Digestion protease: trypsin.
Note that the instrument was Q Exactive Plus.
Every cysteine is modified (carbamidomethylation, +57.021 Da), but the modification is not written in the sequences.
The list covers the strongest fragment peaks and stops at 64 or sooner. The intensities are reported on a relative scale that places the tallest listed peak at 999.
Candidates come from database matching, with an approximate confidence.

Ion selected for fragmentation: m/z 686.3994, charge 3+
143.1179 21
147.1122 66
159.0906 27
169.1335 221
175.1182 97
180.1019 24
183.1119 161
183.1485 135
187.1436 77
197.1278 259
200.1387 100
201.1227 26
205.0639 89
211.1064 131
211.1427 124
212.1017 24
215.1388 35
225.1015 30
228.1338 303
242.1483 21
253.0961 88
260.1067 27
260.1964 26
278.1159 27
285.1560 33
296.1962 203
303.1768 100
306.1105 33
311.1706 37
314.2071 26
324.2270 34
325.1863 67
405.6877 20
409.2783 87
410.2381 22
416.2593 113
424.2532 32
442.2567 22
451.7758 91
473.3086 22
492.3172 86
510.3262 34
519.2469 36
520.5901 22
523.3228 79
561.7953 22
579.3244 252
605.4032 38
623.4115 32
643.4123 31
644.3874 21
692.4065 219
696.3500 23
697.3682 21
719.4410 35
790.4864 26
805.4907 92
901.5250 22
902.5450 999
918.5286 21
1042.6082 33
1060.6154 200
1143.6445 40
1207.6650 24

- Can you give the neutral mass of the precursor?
  2056.176 Da. Working: subtract the proton mass 1.00728 from the m/z, then multiply by 3.

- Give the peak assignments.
  175.1182 y(1)+, 303.1768 y(3)+, 416.2593 y(4)+, 579.3244 y(5)+, 692.4065 y(6)+, 805.4907 y(7)+, 902.5450 y(8)+, 451.7758 y(8)++, 1060.6154 y(10)+, 228.1338 b(2)+, 325.1863 b(3)+, 424.2532 b(4)+, 523.3228 b(5)+, 1042.6082 y(10)-H2O+, 1143.6445 y(11)-CH4SO+, 211.1064 b(2)-NH3+, 719.4410 b(7)-H2O+, 200.1387 a(2)+, 169.1335 PV-CO internal, 183.1485 PL-CO internal, 187.1436 LT-CO internal, 197.1278 PV internal, 205.0639 M[Oxidation]G internal, 211.1427 PL internal, 212.1017 NP internal, 215.1388 LT internal, 242.1483 LGA internal, 296.1962 PVV internal, 306.1105 M[Oxidation]GT internal, 311.1706 NPV internal, 314.2071 VLT internal, 324.2270 PLI internal, 409.2783 PVVL internal, 410.2381 NPVV internal, 510.3262 PVVLT internal, 623.4115 PVVLTL internal

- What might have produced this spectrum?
  #1 INPVVLTLM[Oxidation]GTPLIYLGAR (0.99)

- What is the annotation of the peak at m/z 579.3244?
  The ion y(5)+ accounts for m/z 579.3244: the last 5 residues (YLGAR), charge 1+.